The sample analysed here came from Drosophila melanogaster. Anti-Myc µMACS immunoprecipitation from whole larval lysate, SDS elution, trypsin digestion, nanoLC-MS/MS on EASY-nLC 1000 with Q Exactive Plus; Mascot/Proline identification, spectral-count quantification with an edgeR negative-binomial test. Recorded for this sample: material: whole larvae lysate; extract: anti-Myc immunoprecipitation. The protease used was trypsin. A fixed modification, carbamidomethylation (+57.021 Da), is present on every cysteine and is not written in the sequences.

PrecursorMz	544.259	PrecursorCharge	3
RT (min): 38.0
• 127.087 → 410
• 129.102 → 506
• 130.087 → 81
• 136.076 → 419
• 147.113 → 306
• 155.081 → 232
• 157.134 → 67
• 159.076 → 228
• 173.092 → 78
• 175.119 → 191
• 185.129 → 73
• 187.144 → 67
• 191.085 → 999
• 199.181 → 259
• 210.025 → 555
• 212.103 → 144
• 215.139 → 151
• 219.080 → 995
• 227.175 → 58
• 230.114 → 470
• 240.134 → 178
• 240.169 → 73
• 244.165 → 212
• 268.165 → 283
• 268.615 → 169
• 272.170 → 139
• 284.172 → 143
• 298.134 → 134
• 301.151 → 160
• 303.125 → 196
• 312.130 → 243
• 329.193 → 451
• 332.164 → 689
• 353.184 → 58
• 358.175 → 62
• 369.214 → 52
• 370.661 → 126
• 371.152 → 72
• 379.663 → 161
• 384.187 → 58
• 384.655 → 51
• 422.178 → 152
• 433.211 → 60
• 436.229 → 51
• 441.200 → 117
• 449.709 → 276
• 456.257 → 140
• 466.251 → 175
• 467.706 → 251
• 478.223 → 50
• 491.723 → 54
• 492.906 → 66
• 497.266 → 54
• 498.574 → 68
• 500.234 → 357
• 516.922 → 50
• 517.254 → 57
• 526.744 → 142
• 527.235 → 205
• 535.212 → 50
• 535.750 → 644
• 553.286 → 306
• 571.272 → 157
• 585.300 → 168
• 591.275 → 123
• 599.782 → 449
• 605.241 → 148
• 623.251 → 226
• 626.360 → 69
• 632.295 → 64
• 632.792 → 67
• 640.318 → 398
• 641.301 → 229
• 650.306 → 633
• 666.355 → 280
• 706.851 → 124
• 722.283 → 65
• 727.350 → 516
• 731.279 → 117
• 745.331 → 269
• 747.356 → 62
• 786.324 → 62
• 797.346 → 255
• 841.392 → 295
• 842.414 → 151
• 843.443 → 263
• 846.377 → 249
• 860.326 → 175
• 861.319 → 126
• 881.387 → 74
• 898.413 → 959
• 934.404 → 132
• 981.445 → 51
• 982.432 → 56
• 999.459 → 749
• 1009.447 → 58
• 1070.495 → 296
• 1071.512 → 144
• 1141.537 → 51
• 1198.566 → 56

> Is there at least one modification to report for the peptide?
Yes, oxidation on M1.

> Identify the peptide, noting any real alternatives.
M(ox)ALTGAATGNSSSHGPR
How sure: 99%

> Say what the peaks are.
{"155.081": "b2-CH4SO", "157.134": "int. AL-CO", "159.076": "int. TG", "173.092": "int. AT", "175.119": "y1", "185.129": "int. AL", "187.144": "int. LT-CO", "191.085": "a2", "212.103": "int. TGA-H2O", "215.139": "int. LT", "219.080": "b2", "230.114": "int. TGA", "268.165": "b3-CH4SO", "272.170": "y2", "301.151": "int. TGAA", "312.130": "int. SSH", "329.193": "y3", "332.164": "b3", "369.214": "b4-CH4SO", "433.211": "b4", "441.200": "y9-NH3++", "449.709": "y9++", "466.251": "y4", "491.723": "y10-NH3++", "500.234": "y10++", "526.744": "y11-H2O++", "527.235": "y11-NH3++", "535.750": "y11++", "553.286": "y5", "571.272": "y12++", "591.275": "y13-NH3++", "599.782": "y13++", "640.318": "y6", "641.301": "y14-H2O++", "650.306": "y14++", "706.851": "y15++", "727.350": "y7", "841.392": "y8", "881.387": "y9-NH3", "898.413": "y9", "981.445": "y10-H2O", "982.432": "y10-NH3", "999.459": "y10", "1070.495": "y11", "1141.537": "y12", "1198.566": "y13"}

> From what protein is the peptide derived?
Protein smoothened (smo, P91682), residues 648 to 664.

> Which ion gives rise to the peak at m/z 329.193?
At m/z 329.193: y3, corresponding to the last 3 residues (GPR), charge 1+.

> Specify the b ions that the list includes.
b2, b3 and b4.